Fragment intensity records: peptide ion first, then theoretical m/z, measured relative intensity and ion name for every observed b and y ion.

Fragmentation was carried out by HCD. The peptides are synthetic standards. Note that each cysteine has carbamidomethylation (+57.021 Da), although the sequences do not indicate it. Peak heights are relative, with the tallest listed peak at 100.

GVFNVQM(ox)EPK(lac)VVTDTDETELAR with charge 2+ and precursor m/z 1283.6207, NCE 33
157.097	7	b2
175.119	27	y1
359.240	15	y3
418.208	21	b4
517.277	15	b5
589.330	19	y5
718.373	39	y6
792.371	9	b7
823.418	9	y14++
934.448	57	y8
1049.475	14	y9
1150.522	54	y10
1249.591	53	y11
1348.659	31	y12
1645.828	100	y14
1774.870	20	y15

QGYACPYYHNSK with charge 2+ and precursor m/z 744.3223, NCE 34
147.113	16	y1
186.087	24	b2
234.145	9	y2
348.188	37	y3
349.151	43	b3
420.188	10	b4
485.247	56	y4
648.310	21	y5
908.426	100	y7
1068.457	30	y8
1139.494	22	y9
1302.557	12	y10

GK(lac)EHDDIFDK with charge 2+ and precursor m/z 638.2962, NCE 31
147.113	100	y1
258.145	42	b2
262.140	54	y2
319.163	5	y5++
377.654	4	b6++
409.208	38	y3
509.727	3	y8++
522.292	6	y4
524.246	19	b4
565.243	7	b9++
609.786	4	y9++
637.319	91	y5
752.346	16	y6
754.300	30	b6
867.384	26	b7
889.405	13	y7
1014.453	16	b8
1018.448	14	y8
1129.480	8	b9

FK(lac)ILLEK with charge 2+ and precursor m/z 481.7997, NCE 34
147.113	90	y1
276.155	51	y2
348.192	90	b2
389.239	60	y3
461.276	49	b3
502.324	60	y4
574.360	13	b4
615.408	100	y5
815.524	49	y6

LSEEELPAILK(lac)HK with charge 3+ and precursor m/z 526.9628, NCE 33
147.113	4	y1
201.123	13	b2
284.172	12	y2
299.190	1	y4++
330.166	1	b3
355.732	2	y5++
391.250	1	y6++
439.777	37	y7++
459.209	2	b4
484.288	14	y3
496.319	6	y8++
560.840	1	y9++
588.251	6	b5
597.372	18	y4
625.361	3	y10++
689.882	1	y11++
701.335	3	b6
710.456	13	y5
733.398	4	y12++
781.493	13	y6
869.425	2	b8
878.546	100	y7
982.509	1	b9
991.630	10	y8
1120.672	6	y9
1249.715	3	y10

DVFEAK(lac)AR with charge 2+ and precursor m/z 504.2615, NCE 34
175.119	46	y1
215.103	22	b2
246.156	8	y2
446.272	17	y3
517.309	76	y4
646.352	63	y5
793.420	100	y6

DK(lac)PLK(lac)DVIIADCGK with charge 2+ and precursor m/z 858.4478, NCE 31
147.113	17	y1
204.134	14	y2
316.150	100	b2
388.702	2	y7++
413.203	24	b3
526.287	75	b4
527.295	20	b8++
550.229	1	y5
726.403	7	b5
841.430	18	b6
940.499	1	b7
1053.583	1	b8
1400.745	1	y12

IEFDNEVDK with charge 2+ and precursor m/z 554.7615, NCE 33
147.113	14	y1
243.134	43	b2
262.140	18	y2
361.208	16	y3
390.202	1	b3
433.698	1	y7++
490.251	7	y4
604.294	23	y5
719.321	25	y6
866.389	100	y7
995.432	46	y8